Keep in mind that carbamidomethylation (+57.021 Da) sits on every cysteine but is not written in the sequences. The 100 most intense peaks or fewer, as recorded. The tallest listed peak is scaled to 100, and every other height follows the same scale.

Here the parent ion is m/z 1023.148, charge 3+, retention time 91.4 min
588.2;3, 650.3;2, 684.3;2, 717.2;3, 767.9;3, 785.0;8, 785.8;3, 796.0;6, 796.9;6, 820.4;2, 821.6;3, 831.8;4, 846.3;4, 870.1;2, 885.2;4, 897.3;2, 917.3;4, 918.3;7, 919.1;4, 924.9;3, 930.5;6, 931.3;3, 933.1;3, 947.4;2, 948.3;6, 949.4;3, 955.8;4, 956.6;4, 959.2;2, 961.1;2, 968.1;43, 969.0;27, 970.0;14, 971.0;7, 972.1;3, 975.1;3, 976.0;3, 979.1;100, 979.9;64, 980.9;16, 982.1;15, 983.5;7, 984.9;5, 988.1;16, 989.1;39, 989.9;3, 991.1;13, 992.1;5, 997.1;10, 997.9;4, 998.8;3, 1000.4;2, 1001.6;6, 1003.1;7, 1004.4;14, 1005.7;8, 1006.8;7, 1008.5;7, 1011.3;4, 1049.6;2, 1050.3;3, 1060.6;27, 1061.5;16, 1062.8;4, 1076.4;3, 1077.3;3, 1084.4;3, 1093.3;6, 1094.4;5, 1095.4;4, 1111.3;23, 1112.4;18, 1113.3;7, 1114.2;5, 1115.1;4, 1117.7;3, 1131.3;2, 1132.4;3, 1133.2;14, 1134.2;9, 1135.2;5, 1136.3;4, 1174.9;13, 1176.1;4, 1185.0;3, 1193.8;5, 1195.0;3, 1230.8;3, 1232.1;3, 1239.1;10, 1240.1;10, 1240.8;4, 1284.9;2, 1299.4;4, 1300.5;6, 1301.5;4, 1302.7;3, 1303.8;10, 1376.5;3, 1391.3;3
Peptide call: unidentified

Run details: Digestion: trypsin. The peptide ions were fragmented by CID. Low-resolution MS/MS; allow 0.5 m/z on fragment masses.